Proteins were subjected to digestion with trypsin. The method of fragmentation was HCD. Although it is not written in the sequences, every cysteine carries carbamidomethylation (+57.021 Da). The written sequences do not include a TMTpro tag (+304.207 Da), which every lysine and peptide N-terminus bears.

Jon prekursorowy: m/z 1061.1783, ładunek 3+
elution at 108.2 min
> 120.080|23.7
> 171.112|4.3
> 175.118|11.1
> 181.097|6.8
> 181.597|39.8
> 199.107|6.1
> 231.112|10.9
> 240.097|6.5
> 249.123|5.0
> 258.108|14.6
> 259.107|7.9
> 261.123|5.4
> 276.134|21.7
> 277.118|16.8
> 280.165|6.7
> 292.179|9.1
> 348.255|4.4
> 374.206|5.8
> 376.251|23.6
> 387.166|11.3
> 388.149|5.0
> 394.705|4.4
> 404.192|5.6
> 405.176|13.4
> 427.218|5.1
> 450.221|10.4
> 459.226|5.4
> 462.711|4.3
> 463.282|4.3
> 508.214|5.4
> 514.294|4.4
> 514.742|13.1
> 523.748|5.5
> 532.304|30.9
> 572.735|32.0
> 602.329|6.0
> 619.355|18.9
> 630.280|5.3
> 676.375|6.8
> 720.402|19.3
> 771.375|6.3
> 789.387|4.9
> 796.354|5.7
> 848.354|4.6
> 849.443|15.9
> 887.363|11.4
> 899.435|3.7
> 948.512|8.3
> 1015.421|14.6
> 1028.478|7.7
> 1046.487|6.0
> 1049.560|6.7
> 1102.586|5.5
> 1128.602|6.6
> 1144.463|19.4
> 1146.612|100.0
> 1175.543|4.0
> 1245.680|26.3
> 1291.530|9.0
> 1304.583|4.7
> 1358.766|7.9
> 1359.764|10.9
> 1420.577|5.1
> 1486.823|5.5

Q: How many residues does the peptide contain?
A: 24 residues in total.

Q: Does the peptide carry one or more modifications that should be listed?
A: Yes, the peptide is modified: phosphorylation on S3.

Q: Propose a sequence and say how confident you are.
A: ASS(+79.97)PCQEFEQFQIVPTVETPYLAR (98%)

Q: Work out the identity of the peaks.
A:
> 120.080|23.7 [F immonium]
> 171.112|4.3 [internal PT-28]
> 175.118|11.1 [y1]
> 181.097|6.8 [internal PT-18]
> 181.597|39.8 [unknown]
> 199.107|6.1 [internal PT]
> 231.112|10.9 [unknown]
> 240.097|6.5 [internal QE-18]
> 249.123|5.0 [internal EF-28]
> 258.108|14.6 [internal QE]
> 259.107|7.9 [internal EF-18]
> 261.123|5.4 [internal PY]
> 276.134|21.7 [internal QF]
> 277.118|16.8 [internal EF]
> 280.165|6.7 [unknown]
> 292.179|9.1 [unknown]
> 348.255|4.4 [a1]
> 374.206|5.8 [internal PYL]
> 376.251|23.6 [b1]
> 387.166|11.3 [internal QEF-18]
> 388.149|5.0 [unknown]
> 394.705|4.4 [unknown]
> 404.192|5.6 [internal QFQ]
> 405.176|13.4 [internal QEF]
> 427.218|5.1 [internal PTVE]
> 450.221|10.4 [unknown]
> 459.226|5.4 [unknown]
> 462.711|4.3 [unknown]
> 463.282|4.3 [b2]
> 508.214|5.4 [unknown]
> 514.294|4.4 [unknown]
> 514.742|13.1 [unknown]
> 523.748|5.5 [unknown]
> 532.304|30.9 [b3-98]
> 572.735|32.0 [unknown]
> 602.329|6.0 [y5-17]
> 619.355|18.9 [y5]
> 630.280|5.3 [b3]
> 676.375|6.8 [unknown]
> 720.402|19.3 [y6]
> 771.375|6.3 [unknown]
> 789.387|4.9 [b5-98]
> 796.354|5.7 [unknown]
> 848.354|4.6 [unknown]
> 849.443|15.9 [y7]
> 887.363|11.4 [b5]
> 899.435|3.7 [unknown]
> 948.512|8.3 [y8]
> 1015.421|14.6 [b6]
> 1028.478|7.7 [unknown]
> 1046.487|6.0 [b7-98]
> 1049.560|6.7 [y9]
> 1102.586|5.5 [unknown]
> 1128.602|6.6 [y10-18]
> 1144.463|19.4 [b7]
> 1146.612|100.0 [y10]
> 1175.543|4.0 [unknown]
> 1245.680|26.3 [y11]
> 1291.530|9.0 [b8]
> 1304.583|4.7 [unknown]
> 1358.766|7.9 [y12]
> 1359.764|10.9 [y12 M+1]
> 1420.577|5.1 [b9]
> 1486.823|5.5 [y13]